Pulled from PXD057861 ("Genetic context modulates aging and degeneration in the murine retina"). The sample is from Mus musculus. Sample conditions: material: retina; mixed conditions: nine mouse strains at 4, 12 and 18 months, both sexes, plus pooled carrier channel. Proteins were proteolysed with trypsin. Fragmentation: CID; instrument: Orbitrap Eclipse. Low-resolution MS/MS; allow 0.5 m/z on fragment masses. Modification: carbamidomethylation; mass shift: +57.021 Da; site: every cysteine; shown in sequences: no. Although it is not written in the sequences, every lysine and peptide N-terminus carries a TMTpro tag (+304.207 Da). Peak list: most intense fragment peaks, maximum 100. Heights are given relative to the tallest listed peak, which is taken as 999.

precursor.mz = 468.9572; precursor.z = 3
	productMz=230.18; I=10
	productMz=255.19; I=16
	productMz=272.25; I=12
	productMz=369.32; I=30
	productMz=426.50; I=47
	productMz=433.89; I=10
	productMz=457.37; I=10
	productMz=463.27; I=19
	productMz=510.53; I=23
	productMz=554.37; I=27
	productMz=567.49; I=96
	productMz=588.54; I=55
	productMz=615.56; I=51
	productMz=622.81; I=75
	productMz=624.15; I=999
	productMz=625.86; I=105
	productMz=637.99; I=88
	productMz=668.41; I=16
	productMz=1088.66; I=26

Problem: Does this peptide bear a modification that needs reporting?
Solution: No modification to report.

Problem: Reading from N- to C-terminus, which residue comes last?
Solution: That is arginine (R).

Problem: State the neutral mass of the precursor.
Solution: Applying (m/z − 1.00728) × 3 yields 1403.850 Da.

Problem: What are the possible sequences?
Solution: KNPANPR
Est. probability: 0.99
Other possibilities: none in contention

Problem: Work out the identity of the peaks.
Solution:
567.49 → b5²⁺
426.50 → b2²⁺
554.37 → y5
510.53 → b4²⁺
668.41 → y6
272.25 → y2
457.37 → y4